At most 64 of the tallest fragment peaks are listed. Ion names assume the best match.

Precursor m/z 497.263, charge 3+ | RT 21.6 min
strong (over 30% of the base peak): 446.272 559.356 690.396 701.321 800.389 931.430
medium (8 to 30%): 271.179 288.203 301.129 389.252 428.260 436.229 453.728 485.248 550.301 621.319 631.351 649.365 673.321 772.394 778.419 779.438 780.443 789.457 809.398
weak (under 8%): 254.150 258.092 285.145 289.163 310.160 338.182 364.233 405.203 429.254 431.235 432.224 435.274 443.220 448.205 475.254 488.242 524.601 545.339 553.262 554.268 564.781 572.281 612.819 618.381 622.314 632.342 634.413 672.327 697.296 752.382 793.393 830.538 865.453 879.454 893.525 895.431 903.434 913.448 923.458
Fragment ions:
288.20 y2+
389.25 y3+
446.27 y4+
559.36 y5+
690.40 y6+
789.46 y7+
485.25 b4+
572.28 b5+
701.32 b6+
800.39 b7+
931.43 b8+
271.18 y2-NH3+
428.26 y4-H2O+
554.27 b5-H2O+
673.32 a6+
772.39 a7+
903.43 a8+
Best match: NRVDSEVMLGTLR
P(correct): 99%
Not ruled out: none
Calculated monoisotopic mass: 1488.7719 Da; Share of listed intensity explained: 61%; Backbone bonds with an ion: 8 of 12; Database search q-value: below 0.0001; Measured neutral mass: 1488.767 Da; Stretches of unproven order: N1-D4, L12-R13

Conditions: The sample derives from Myxococcus xanthus. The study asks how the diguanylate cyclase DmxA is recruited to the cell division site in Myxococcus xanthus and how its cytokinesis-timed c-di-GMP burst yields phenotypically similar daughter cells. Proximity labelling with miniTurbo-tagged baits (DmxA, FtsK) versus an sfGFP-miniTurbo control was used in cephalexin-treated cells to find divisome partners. The enzyme used for digestion was trypsin. The mass spectrometer used was Orbitrap Exploris 480, with HCD as the fragmentation method.